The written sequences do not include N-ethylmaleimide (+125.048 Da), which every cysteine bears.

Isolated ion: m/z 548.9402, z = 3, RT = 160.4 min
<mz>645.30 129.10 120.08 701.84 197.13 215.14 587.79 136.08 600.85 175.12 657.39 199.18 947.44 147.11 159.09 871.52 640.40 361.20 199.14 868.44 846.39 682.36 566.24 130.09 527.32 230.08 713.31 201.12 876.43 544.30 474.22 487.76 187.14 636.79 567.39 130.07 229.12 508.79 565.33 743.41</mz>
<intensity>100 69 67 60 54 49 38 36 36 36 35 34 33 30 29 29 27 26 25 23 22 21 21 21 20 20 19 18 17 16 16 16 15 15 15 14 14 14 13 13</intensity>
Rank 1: ELLDNLTCKEWR, 99%
PTMs: only the fixed ones; Calculated monoisotopic mass: 1643.7977 Da; Error: +0.6 ppm; Matched intensity: 36%; Bonds covered: 7 of 11; Source protein: Proteasome-associated protein ECM29 homolog (CG8858, Q9V677); Residues: 1167-1178; Species: Drosophila melanogaster; Neutral mass: 1643.799 Da; Residues whose order the peaks leave open: E1-L2, N5-L6, C8-E10
Ion assignments:
645.30  y9++
701.84  y10++
215.14  a2
587.79  y8++
175.12  y1
947.44  y6
159.09  imm. W
361.20  y2
846.39  y5
474.22  y6++
636.79  y9-NH3++

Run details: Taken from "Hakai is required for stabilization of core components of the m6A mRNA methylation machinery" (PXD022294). The specimen is from Drosophila melanogaster. Sample details: strain: S2R+; material: cells; genotype: control knockdown (lacZ dsRNA). The sample was digested using trypsin. Instrument: Q Exactive Plus (fragmentation by HCD).